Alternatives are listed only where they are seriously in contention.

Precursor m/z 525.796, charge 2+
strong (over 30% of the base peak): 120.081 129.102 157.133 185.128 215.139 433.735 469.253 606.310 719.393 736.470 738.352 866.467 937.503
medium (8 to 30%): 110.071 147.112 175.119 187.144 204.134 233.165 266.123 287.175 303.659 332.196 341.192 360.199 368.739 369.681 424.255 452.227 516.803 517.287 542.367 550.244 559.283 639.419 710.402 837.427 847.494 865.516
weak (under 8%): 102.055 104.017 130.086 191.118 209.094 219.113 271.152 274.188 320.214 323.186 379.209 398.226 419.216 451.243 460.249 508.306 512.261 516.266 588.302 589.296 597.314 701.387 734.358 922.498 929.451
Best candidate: IAFLHQHGK, probability 0.99
Modifications: none
Formula: C49H75N15O11
Calculated mass: 1049.5770 Da
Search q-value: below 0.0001
Protein match: Peptidase M60 domain-containing protein (Amuc_0908, B2UQK5)
Residues: 638-646
Species: Akkermansia muciniphila
Order not fixed by the main ion series: none
Fragment assignments:
157.13	a2
469.25	y4
185.13	b2
606.31	y5
866.47	y7
433.74	y7^2+
129.10	y1-H2O
719.39	y6
120.08	imm F
937.50	y8
341.19	y3
332.20	b3
204.13	y2
360.20	y6^2+
110.07	imm H
303.66	y5^2+
452.23	y4-NH3
147.11	y1
266.12	int. HQ
710.40	b6
517.29	prec-NH3^2+
130.09	y1-NH3
451.24	y4-H2O
379.21	int. LHQ
219.11	int. AF
191.12	int. AF-CO
516.27	int. LHQH
Likely interfering peptide: AIEPPPGIKK, charge 2, m/z 525.32; its peaks: y5 542.37, y6 639.42, y7 736.47, y8 865.52

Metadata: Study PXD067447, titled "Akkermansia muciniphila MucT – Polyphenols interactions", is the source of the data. Organism of origin: Akkermansia muciniphila ATCC BAA-835. Sample details: strain: MucT (ATCC BAA-835); material: cells; medium: basal medium; treatment: vehicle control; time: 12 h. The proteins had been digested by trypsin. Precursors were fragmented using HCD; instrument: Orbitrap Exploris 480.